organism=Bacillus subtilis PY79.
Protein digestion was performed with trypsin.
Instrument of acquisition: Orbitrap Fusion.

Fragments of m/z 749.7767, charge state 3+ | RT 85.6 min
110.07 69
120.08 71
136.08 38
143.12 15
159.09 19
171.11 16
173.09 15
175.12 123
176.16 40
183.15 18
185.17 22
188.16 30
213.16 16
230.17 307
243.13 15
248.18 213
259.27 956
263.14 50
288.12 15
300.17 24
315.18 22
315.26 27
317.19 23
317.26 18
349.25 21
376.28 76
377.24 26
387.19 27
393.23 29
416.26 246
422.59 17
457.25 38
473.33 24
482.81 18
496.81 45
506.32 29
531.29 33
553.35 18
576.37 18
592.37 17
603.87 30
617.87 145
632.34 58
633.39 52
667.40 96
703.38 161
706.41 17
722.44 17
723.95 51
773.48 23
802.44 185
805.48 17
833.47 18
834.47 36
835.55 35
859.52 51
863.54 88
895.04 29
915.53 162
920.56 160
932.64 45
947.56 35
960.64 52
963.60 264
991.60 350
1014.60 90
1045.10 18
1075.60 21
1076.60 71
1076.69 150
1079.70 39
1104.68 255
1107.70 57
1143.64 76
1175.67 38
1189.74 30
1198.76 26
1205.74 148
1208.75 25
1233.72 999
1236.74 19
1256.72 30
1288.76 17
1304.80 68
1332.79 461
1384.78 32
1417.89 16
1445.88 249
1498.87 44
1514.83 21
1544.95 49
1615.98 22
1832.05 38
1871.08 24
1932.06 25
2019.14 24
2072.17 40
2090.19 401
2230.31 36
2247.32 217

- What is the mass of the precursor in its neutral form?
  2246.308 Da, which is the difference m/z − 1.00728 multiplied by 3.

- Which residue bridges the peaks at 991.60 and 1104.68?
  Subtraction gives 113.08, which matches the residue mass of leucine or isoleucine (L/I) (113.08).

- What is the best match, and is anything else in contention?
  (tmt)-FK(tmt)EGAIEVLVATDVAAR
Probability: 99%

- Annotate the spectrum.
  120.08 is immonium F, 143.12 is int(VA-CO), 171.11 is int(VA), 173.09 is int(AT), 175.12 is y1, 185.17 is int(VL-CO), 213.16 is int(VL), 230.17 is whole tag, 243.13 is int(IE), 288.12 is int(ATD), 300.17 is y3-NH3, 317.19 is y3, 349.25 is a1, 377.24 is b1, 387.19 is int(VATD), 416.26 is y4, 531.29 is y5, 632.34 is y6, 703.38 is y7, 802.44 is y8, 835.55 is a3, 863.54 is b3, 915.53 is y9, 920.56 is b4, 963.60 is a5, 991.60 is b5, 1014.60 is y10, 1076.69 is a6, 1104.68 is b6, 1143.64 is y11, 1233.72 is b7, 1256.72 is y12, 1304.80 is a8, 1332.79 is b8, 1384.78 is y14, 1417.89 is a9, 1445.88 is b9, 1544.95 is b10, 1615.98 is b11, 1832.05 is b13, 1871.08 is y16, 2247.32 is parent

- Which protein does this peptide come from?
  DEAD-box ATP-dependent RNA helicase CshA (cshA, P96614), residues 287 to 303.

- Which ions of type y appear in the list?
  y1, y3, y4, y5, y6, y7, y8, y9, y10, y11, y12, y14 and y16.